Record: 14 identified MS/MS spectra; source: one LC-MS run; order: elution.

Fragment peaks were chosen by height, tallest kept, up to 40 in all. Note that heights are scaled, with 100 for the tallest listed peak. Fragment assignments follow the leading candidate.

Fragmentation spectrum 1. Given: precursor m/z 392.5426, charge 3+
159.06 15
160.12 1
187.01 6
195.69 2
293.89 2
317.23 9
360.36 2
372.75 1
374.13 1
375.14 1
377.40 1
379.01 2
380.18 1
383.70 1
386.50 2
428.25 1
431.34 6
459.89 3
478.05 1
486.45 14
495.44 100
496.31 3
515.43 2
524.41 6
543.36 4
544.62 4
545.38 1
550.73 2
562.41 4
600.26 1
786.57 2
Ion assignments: y3++ +RSK at 195.69, y5 +GD at 562.41, y6++ +A at 317.23, y8++ +RE at 459.89, y9++ +A at 495.44, b2 +SV at 187.01, b5 +ARE at 543.36, y9-H2O++ at 486.45, a2 at 159.06
First choice: SVAREAGDRSK
Match confidence: near certain
Theoretical neutral mass: 1174.6054 Da; Error: +0.4 ppm; Intensity explained: 77%; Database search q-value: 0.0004

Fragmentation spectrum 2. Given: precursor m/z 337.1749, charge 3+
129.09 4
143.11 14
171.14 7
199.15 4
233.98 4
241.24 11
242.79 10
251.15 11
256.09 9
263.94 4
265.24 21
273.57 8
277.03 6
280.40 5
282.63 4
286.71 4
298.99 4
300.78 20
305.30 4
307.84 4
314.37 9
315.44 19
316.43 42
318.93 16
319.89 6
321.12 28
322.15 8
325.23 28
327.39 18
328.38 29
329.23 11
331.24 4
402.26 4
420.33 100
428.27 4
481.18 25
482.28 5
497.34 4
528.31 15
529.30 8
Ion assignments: y3 +SSK at 321.12, y4 +C[Carbamidomethyl] at 481.18, y4++ at 241.24, y7++ +RTT at 420.33, b2 +GL at 171.14, b4 +RT at 428.27, b5++ +T at 265.24, y1-H2O at 129.09, a2 at 143.11, y4 M+1 at 482.28
First choice: GLRTTC[Carbamidomethyl]SSK
Match confidence: near certain
Theoretical neutral mass: 1008.5022 Da; Error: +0.6 ppm; Intensity explained: 40%; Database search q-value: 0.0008

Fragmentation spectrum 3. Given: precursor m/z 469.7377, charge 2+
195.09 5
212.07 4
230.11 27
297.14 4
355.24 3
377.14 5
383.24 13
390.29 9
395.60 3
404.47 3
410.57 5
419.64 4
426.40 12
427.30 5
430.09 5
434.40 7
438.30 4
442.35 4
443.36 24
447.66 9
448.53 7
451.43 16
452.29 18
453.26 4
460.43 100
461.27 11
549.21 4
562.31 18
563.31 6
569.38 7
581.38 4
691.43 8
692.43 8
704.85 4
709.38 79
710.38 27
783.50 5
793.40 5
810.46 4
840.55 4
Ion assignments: y3 +RSK at 390.29, y5 +GD at 562.31, y6 +F at 709.38, y6++ at 355.24, b2 +TQ at 230.11, b3 +F at 377.14, b5 +GD at 549.21, y6-H2O at 691.43, b2-H2O at 212.07, precursor-H2O++ at 460.43, y5 M+1 at 563.31, y6 M+1 at 710.38
First choice: TQFGDRSK
Match confidence: near certain
Theoretical neutral mass: 937.4617 Da; Error: -1.0 ppm; Intensity explained: 59%; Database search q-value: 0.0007

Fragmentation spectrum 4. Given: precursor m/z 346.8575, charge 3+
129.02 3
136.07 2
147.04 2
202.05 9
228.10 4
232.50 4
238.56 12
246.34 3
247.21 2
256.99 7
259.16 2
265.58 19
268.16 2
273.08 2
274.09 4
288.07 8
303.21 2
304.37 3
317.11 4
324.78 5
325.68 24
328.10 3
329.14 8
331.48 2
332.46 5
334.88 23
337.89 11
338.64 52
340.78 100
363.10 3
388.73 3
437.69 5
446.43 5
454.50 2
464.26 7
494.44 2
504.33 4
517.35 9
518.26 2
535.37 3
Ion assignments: y1 +K at 147.04, y3 +TD at 363.10, y4 +T at 464.26, y5 +A at 535.37, y5++ at 268.16, b2 +AR at 228.10, b4 +IY at 504.33, b5++ +A at 288.07, b6++ +T at 338.64, Imm-Y at 136.07
First choice: ARIYATTDK
Match confidence: near certain
Theoretical neutral mass: 1037.5506 Da; Error: +0.1 ppm; Intensity explained: 23%; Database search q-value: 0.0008

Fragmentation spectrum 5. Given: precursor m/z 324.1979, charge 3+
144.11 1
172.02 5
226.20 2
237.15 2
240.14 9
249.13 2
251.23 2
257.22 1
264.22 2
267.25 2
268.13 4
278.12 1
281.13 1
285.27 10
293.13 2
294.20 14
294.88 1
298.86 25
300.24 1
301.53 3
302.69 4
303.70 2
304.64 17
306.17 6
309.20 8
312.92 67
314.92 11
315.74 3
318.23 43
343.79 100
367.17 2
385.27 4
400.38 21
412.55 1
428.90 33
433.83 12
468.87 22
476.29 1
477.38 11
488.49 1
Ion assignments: y4++ at 237.15, y5++ +N at 294.20, y6++ +V at 343.79, y7++ +I at 400.38, y8++ +G at 428.90, b2 +NG at 172.02, b3 +I at 285.27, b3-NH3 at 268.13, precursor-H2O+++ at 318.23
First choice: NGIVNVRAK
Match confidence: near certain
Theoretical neutral mass: 969.5720 Da; Error: -0.1 ppm; Intensity explained: 51%; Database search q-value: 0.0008

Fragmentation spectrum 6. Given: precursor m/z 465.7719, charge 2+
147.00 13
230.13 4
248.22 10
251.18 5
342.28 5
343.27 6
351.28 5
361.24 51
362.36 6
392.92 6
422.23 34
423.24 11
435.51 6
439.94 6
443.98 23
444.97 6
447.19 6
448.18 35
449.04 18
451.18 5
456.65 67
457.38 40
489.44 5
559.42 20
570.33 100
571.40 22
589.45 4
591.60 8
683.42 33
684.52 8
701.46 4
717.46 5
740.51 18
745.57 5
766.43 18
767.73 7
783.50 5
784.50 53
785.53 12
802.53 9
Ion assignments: y1 +K at 147.00, y2 +T at 248.22, y3 +L at 361.24, y5 +ID at 589.45, y6 +R at 745.57, b3 +GQR at 342.28, b5 +ID at 570.33, b6 +L at 683.42, b7 +T at 784.50, y2-H2O at 230.13, y3-H2O at 343.27, b7-H2O at 766.43, precursor-H2O++ at 456.65, y3 M+1 at 362.36, b6 M+1 at 684.52, b7 M+1 at 785.53
First choice: GQRIDLTK
Match confidence: near certain
Theoretical neutral mass: 929.5294 Da; Error: -0.2 ppm; Intensity explained: 56%; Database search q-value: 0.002

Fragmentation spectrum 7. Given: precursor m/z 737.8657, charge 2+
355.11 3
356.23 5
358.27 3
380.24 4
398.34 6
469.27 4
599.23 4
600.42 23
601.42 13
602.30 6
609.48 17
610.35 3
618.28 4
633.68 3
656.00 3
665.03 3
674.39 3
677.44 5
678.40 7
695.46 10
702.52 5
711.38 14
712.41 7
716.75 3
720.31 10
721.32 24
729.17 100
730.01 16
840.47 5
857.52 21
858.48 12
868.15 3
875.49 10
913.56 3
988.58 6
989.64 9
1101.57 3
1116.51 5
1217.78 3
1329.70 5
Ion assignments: y5 at 600.42, y7 +KE at 857.52, y8 +M at 988.58, y10 +GA at 1116.51, y11 +T at 1217.78, y11++ at 609.48, b6 at 618.28, b8 +KE at 875.49, b10 +PE at 1101.57, y6-H2O at 711.38, y7-NH3 at 840.47, b4-H2O at 398.34, b5-H2O at 469.27, precursor-H2O++ at 729.17, y7 M+1 at 858.48
First choice: EQTGAMKEPEQVK
Match confidence: near certain
Theoretical neutral mass: 1473.7133 Da; Error: +2.4 ppm; Intensity explained: 60%; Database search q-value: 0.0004

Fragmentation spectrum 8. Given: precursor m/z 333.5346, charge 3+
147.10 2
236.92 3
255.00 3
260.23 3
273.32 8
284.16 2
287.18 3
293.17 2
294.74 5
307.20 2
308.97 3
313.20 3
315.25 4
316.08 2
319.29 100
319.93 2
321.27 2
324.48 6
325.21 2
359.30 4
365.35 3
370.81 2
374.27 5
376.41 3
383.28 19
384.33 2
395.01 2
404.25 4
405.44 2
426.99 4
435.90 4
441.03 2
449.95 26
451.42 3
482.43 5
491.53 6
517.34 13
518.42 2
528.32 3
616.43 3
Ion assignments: y1 +K at 147.10, y2 +L at 260.23, y5++ +IAT at 273.32, y6 +A at 616.43, b4 at 383.28, b7++ +AIA at 319.29, b4 M+1 at 384.33
First choice: [Gln->pyro-Glu]-QSAIAIATLK
Match confidence: very likely
Theoretical neutral mass: 997.5808 Da; Error: +1.2 ppm; Intensity explained: 50%; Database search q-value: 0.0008

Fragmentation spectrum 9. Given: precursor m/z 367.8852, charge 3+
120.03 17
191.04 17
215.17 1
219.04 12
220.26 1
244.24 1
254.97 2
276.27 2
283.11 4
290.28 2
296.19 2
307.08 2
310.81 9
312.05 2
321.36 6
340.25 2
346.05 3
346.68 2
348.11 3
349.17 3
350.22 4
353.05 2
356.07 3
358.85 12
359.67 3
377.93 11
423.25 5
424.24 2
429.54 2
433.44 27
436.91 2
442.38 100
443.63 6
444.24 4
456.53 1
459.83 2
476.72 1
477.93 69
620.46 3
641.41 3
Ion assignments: y6 at 641.41, y6++ at 321.36, y7++ +L at 377.93, y8++ +E at 442.38, y9++ +A at 477.93, b2 +FA at 219.04, b3 +E at 348.11, y8-H2O++ at 433.44, a2 at 191.04, Imm-F at 120.03
First choice: FAELGARIPK
Match confidence: near certain
Theoretical neutral mass: 1100.6342 Da; Error: -0.4 ppm; Intensity explained: 75%; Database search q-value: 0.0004

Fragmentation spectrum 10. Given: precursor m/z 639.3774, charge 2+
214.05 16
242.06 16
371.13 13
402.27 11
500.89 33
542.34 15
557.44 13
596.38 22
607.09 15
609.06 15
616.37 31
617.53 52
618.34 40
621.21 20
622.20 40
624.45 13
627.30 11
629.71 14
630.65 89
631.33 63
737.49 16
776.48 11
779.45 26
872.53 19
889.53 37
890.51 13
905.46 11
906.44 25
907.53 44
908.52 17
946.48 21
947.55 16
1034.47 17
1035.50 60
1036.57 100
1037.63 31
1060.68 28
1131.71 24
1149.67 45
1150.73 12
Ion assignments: y4 at 402.27, y6 +TI at 616.37, y7 +Y at 779.45, y8 +Q at 907.53, y9 +E at 1036.57, y10 +I at 1149.67, b2 +KI at 242.06, b3 +E at 371.13, b8 at 947.55, b9 +L at 1060.68, b10 +A at 1131.71, a2 at 214.05, precursor-H2O++ at 630.65, precursor-NH3++ at 631.33, y8 M+1 at 908.52, y9 M+1 at 1037.63, y10 M+1 at 1150.73
First choice: KIEQYTIALAK
Match confidence: near certain
Theoretical neutral mass: 1276.7391 Da; Error: +0.9 ppm; Intensity explained: 52%; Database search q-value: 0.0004

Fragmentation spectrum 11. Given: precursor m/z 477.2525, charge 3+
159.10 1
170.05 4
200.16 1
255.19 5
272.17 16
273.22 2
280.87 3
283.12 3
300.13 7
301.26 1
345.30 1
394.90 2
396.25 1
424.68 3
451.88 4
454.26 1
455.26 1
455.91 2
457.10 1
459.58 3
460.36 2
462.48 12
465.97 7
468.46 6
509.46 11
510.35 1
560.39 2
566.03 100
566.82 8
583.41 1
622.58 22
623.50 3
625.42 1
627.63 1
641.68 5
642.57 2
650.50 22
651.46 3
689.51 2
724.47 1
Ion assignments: y5 at 560.39, y5++ at 280.87, y8++ +NVE at 451.88, y9++ +D at 509.46, y10++ +L at 566.03, y11++ +I at 622.58, b2 +WI at 300.13, a2 at 272.17
First choice: WILDNVEGAREK
Match confidence: near certain
Theoretical neutral mass: 1428.7361 Da; Error: -0.3 ppm; Intensity explained: 59%; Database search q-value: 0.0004

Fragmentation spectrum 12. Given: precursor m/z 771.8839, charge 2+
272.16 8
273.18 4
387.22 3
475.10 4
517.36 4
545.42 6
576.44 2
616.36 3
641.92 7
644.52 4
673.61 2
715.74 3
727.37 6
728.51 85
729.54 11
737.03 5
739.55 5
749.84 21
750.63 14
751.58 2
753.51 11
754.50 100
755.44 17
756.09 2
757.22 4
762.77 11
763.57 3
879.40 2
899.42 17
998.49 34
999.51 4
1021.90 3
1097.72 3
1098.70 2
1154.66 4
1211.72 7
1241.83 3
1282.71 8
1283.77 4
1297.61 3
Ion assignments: y5 at 576.44, y6 +Y at 739.55, y7 +C[Carbamidomethyl] at 899.42, y8 +V at 998.49, y9 +V at 1097.72, y11 +GG at 1211.72, y12 +A at 1282.71, y12++ at 641.92, b6 at 545.42, b7 +V at 644.52, b12 at 1297.61, a6 at 517.36, precursor-H2O++ at 762.77, y8 M+1 at 999.51, y9 M+1 at 1098.70, y12 M+1 at 1283.77
First choice: LFAGGVVC[Carbamidomethyl]YTNDVK
Match confidence: near certain
Theoretical neutral mass: 1541.7548 Da; Error: -1.0 ppm; Intensity explained: 27%; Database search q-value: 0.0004

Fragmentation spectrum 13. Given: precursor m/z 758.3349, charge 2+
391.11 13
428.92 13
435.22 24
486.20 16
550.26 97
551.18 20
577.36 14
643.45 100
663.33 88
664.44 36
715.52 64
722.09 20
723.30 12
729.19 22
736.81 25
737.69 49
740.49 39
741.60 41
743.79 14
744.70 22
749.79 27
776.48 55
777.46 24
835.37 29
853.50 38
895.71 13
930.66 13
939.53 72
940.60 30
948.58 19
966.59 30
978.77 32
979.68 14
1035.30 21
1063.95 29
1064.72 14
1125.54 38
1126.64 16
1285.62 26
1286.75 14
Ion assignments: y3 +C[Carbamidomethyl]QK at 435.22, y4 +D at 550.26, y5 +I at 663.33, y6 +I at 776.48, y7 +Y at 939.53, y8 +W at 1125.54, y9 +C[Carbamidomethyl] at 1285.62, y9++ at 643.45, b3 +TEC[Carbamidomethyl] at 391.11, b4 +W at 577.36, b6 +YI at 853.50, b7 +I at 966.59, b6-H2O at 835.37, b7-H2O at 948.58, y4 M+1 at 551.18, y5 M+1 at 664.44, y6 M+1 at 777.46, y7 M+1 at 940.60, y8 M+1 at 1126.64, y9 M+1 at 1286.75
First choice: TEC[Carbamidomethyl]WYIIDC[Carbamidomethyl]QK
Match confidence: near certain
Theoretical neutral mass: 1514.6534 Da; Error: +1.2 ppm; Intensity explained: 61%; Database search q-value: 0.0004

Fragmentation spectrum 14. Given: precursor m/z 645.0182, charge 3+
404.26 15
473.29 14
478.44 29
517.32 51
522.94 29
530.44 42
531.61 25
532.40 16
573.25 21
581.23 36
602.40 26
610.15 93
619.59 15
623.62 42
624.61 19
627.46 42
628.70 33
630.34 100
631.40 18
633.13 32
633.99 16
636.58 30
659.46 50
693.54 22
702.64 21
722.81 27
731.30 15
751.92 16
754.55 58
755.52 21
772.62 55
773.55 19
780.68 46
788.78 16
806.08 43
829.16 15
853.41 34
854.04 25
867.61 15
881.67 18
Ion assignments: y4 at 473.29, y5 +G at 530.44, y6 +E at 659.46, y7 +L at 772.62, b10++ at 581.23, b12++ +LE at 702.64, b13++ +G at 731.30, b14++ +V at 780.68, b3-NH3 at 404.26, b9-H2O++ at 522.94, b12-H2O++ at 693.54, y7 M+1 at 773.55
First choice: QYERSVIADVLEGVNLK
Match confidence: very likely
Theoretical neutral mass: 1932.0316 Da; Error: +0.6 ppm; Intensity explained: 29%; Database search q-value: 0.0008

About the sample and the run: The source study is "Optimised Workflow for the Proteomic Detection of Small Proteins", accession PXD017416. Derived from Bacillus subtilis subsp. subtilis str. 168. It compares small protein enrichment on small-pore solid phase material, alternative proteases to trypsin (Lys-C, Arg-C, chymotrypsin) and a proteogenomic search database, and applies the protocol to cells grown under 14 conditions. Sample conditions: strain: 168 trp+; material: cells; extract: Lys-C digest; method: LTQ Orbitrap Elite, CID. Protease: trypsin. Fragmentation by CID. Fragment m/z values are accurate only to about 0.5.